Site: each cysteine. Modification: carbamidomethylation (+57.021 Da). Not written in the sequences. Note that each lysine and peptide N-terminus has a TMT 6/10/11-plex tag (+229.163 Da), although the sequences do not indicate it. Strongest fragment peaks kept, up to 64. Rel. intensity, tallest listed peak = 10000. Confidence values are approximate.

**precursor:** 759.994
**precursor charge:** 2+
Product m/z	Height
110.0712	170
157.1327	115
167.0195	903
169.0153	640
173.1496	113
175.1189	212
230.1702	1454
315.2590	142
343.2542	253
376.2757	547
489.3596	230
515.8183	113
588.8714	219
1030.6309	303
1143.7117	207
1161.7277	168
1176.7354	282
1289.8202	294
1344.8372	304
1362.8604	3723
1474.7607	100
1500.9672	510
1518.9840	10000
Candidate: LSNKELK [very low]; else LSKNELK [very low]; else LNKSELK [very low]
Another sequence also explains some of the peaks.
Neutral mass: 1517.973 Da
Annotated peaks (top candidate): whole tag (230.1702); a(1) (315.2590); b(1) (343.2542); y(1) (376.2757); y(2) (489.3596); b(5)++ (515.8183); y(6)++ (588.8714); b(5) (1030.6309); b(6) (1143.7117); y(6) (1176.7354); precursor (1518.9840)

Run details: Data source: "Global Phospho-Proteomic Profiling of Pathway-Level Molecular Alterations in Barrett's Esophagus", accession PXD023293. Organism(s): Homo sapiens. Recorded for this sample: material: esophageal biopsy; multiplexed: Barrett's esophagus, paired adjacent normal and non-Barrett's control biopsies. Digestion protease: trypsin. The data come from Q Exactive HF-X. These are deconvoluted peaks, so an ion of higher charge, the precursor included, can appear at its 1+ m/z.